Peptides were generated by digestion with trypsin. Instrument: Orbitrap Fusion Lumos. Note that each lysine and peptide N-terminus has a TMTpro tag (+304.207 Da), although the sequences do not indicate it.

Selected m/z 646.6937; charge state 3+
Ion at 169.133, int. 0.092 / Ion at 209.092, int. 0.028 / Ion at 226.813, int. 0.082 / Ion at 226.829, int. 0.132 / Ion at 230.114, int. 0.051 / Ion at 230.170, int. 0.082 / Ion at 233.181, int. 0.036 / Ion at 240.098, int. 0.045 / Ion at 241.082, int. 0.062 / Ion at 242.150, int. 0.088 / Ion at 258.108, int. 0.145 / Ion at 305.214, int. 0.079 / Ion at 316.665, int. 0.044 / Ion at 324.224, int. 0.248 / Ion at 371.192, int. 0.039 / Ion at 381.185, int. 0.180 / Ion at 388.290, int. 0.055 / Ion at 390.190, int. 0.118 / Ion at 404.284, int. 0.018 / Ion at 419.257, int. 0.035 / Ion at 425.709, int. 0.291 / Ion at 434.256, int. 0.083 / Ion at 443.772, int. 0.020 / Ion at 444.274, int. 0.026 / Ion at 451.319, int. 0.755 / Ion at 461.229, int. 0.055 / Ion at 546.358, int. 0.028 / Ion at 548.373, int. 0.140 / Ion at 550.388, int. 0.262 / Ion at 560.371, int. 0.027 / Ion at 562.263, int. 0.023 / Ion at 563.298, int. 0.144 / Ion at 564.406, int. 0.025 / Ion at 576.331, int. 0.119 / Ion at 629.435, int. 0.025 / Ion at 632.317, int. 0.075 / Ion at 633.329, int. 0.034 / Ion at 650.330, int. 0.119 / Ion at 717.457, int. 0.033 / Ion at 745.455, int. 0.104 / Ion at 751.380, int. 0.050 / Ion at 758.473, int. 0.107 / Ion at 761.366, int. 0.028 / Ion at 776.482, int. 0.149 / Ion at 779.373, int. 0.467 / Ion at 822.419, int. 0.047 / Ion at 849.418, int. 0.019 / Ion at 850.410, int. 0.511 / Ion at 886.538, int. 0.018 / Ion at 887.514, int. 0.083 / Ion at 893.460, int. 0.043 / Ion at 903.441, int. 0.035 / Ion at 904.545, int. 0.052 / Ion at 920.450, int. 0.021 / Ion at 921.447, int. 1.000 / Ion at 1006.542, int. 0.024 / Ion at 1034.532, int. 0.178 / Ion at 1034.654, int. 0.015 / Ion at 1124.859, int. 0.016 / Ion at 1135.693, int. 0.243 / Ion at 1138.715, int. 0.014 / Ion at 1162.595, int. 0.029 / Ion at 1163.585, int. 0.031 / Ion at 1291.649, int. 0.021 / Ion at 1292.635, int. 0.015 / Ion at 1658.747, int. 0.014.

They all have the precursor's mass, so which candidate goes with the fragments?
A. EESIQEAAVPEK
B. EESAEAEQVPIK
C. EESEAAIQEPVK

Answer: C

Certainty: 99%
Fragment matches: y1 = 451.319 | y2 = 550.388 | y3^2+ = 324.224 | y4 = 776.482 | y5 = 904.545 | b1 = 434.256 | b2 = 563.298 | b3 = 650.330 | b4 = 779.373 | b5 = 850.410 | b6 = 921.447 | b7 = 1034.532 | b8 = 1162.595 | y4-H2O = 758.473 | y5-H2O = 886.538 | y5-NH3 = 887.514 | y5-H2O^2+ = 443.772 | b3-H2O = 632.317 | b4-H2O = 761.366 | b6-H2O = 903.441 | a4 = 751.380 | a5 = 822.419 | a7 = 1006.542 | int QE-CO = 230.114 | int QE-H2O = 240.098 | int IQ = 242.150 | int QE = 258.108 | int IQE = 371.192 | tag ion = 305.214